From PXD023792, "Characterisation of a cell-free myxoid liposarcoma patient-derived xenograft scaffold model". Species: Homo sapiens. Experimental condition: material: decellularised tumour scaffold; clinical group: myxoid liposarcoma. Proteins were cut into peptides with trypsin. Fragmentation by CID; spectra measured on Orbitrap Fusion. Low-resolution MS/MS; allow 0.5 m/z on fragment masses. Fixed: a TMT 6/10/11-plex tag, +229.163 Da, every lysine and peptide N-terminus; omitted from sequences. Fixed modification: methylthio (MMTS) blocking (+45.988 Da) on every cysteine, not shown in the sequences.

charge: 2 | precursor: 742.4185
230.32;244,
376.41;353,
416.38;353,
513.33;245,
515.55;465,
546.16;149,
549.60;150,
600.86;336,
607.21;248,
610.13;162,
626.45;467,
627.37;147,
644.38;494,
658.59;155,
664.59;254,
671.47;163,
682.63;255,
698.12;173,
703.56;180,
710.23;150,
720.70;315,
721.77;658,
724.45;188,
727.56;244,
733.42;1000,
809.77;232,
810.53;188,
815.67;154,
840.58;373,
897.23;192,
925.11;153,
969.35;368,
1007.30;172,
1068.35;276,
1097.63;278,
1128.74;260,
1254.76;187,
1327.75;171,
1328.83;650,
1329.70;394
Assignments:
m/z 376.41: y1
m/z 626.45: y3
m/z 840.58: y5
m/z 969.35: y6
m/z 416.38: b2
m/z 515.55: b3
m/z 644.38: b4
m/z 727.56: b5-H2O
m/z 733.42: p-H2O^2
m/z 627.37: y3 iso1
Putative peptide: SVVETLCTK [firm]
Mods: only the fixed ones
Elemental formula: C58[13C]8H116N12[15N]2O19S2
Monoisotopic mass: 1482.8192 Da
Error: +2.2 ppm
Bonds covered: 5 of 8
Protein: Inositol polyphosphate-5-phosphatase A (INPP5A, Q14642)
Protein positions: 241-249
Protein's organism: Homo sapiens
Measured neutral mass: 1482.822 Da
Order not shown by the fragments: S1-V2, T5-L6, C7-T8